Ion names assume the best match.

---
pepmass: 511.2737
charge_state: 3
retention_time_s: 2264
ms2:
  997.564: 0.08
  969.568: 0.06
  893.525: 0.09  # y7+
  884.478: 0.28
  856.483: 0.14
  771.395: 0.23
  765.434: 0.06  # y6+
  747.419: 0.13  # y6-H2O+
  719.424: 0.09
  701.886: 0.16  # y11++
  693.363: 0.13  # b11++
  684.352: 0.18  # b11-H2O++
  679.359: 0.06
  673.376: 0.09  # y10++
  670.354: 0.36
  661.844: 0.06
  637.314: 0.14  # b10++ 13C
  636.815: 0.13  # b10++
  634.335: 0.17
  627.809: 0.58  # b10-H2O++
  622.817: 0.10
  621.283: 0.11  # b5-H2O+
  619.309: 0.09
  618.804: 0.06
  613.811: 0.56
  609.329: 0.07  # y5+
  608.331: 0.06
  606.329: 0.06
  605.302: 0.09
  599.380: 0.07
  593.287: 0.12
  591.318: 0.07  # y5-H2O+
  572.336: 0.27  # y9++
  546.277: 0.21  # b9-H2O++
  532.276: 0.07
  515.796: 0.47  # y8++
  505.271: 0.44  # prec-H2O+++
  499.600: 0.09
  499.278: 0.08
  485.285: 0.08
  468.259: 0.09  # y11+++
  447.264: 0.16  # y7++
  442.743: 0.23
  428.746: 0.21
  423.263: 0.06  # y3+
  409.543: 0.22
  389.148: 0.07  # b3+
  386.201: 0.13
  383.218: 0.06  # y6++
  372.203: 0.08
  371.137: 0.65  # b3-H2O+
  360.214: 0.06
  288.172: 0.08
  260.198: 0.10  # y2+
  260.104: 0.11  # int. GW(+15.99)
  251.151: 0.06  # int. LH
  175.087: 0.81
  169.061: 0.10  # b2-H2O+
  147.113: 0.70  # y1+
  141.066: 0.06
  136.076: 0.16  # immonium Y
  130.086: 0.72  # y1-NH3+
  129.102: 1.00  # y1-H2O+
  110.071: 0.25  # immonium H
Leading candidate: EGW(+15.99)LHKRGEYIK
How sure: 0.90
Modifications: oxidation on W3
Molecular formula: C70H106N20O19
Precursor mass error: +3.2 ppm
Explained intensity: 61%
Backbone bonds with an ion: 10 of 11
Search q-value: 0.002
Precursor neutral mass: 1530.799 Da
Stretches of unproven order: G8-E9

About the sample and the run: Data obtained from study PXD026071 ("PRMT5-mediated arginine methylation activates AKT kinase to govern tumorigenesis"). The sample was prepared from Homo sapiens. Conditions of this sample: strain: HEK293T; material: cells; genotype: HA-AKT1 overexpression; time: 48 h post transfection; extract: HA immunoprecipitation, AKT1 gel band. The sample was digested using trypsin. MS2 spectra: HCD, acquired on Orbitrap Fusion Lumos.